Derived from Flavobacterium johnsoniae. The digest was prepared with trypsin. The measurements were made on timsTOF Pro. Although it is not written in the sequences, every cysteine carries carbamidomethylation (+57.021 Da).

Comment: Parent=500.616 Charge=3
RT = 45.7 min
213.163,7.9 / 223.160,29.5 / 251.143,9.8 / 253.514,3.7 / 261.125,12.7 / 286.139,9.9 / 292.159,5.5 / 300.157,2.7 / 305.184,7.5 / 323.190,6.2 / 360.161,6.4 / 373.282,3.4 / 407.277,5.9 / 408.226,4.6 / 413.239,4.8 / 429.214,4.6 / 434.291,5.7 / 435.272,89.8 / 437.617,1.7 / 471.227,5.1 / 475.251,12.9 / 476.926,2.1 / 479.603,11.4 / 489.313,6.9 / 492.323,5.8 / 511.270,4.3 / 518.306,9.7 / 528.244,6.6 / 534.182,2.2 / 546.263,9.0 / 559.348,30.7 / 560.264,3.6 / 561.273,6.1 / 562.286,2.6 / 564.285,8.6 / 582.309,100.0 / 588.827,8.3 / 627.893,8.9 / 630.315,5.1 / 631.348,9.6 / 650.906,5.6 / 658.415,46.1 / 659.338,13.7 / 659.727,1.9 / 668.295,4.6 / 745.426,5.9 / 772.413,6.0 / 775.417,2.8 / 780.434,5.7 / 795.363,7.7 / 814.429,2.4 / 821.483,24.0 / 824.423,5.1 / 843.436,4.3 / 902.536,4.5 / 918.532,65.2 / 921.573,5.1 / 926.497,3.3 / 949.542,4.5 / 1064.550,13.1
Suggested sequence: HLALM[+15.9949]PYVADLLK
Confidence in the match: secure
Lower-ranked matches: none close
PTMs: oxidation on M5
Calculated mass: 1498.8218 Da
Bonds covered: 6 of 12
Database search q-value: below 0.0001
Source protein: Small ribosomal subunit protein bS18 (rpsR, A5FE76)
Location: 86-98
Protein's organism: Flavobacterium johnsoniae
Neutral mass: 1498.826 Da
Residues the ladder does not order: H1-L4, A9-D10, L11-K13
Assignments: 261.125 -> int. PY, 286.139 -> int. VAD, 300.157 -> int. ADL, 373.282 -> y3, 407.277 -> a4, 413.239 -> int. ADLL, 435.272 -> b4, 559.348 -> y5, 564.285 -> b10(2+), 582.309 -> b5, 658.415 -> y6, 659.338 -> int. PYVADL, 821.483 -> y7, 824.423 -> b7-18, 918.532 -> y8